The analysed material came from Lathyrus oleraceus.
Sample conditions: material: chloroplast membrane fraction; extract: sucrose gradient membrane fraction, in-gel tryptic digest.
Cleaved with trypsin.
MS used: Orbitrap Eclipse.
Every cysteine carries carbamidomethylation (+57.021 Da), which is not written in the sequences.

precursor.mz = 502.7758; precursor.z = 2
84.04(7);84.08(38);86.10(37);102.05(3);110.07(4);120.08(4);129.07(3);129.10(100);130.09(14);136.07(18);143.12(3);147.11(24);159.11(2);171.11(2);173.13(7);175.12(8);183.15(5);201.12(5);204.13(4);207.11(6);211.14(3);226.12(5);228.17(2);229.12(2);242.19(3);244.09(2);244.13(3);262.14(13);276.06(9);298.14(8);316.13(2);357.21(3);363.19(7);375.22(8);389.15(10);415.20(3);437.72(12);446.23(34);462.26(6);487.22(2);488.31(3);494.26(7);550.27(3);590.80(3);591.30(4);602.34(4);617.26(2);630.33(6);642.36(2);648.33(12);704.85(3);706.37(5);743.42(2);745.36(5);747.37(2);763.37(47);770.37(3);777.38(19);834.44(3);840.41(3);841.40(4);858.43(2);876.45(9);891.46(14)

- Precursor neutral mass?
  By the relation M = (m/z − 1.00728) × 2, M is 1003.537 Da.

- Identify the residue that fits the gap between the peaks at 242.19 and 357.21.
  They sit 115.02 apart, and that matches aspartate (D) (residue mass 115.03).

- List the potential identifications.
    IKDCIIDK (confidence 99%)

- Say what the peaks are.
  y1 (147.11), y2 (262.14), y3 (375.22), y4 (488.31), y5 (648.33), y6 (763.37), y7 (891.46), y7(2+) (446.23), b2 (242.19), b3 (357.21), b5 (630.33), b6 (743.42), b7 (858.43), y1-18 (129.10), y1-17 (130.09), y2-18 (244.13), y6-18 (745.36), y7-17(2+) (437.72), b7-18 (840.41), b7-17 (841.40), precursor-17(2+) (494.26), int(ID-28) (201.12), int(ID) (229.12), int(DC) (276.06), int(DCI) (389.15), K-17 immonium (84.08), L/I immonium (86.10)

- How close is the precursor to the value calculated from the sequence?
  From the calculated m/z, 502.7759, an error of -0.2 ppm follows.

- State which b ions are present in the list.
  b2, b3, b5, b6 and b7.

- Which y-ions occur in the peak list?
  y1, y2, y3, y4, y5, y6 and y7.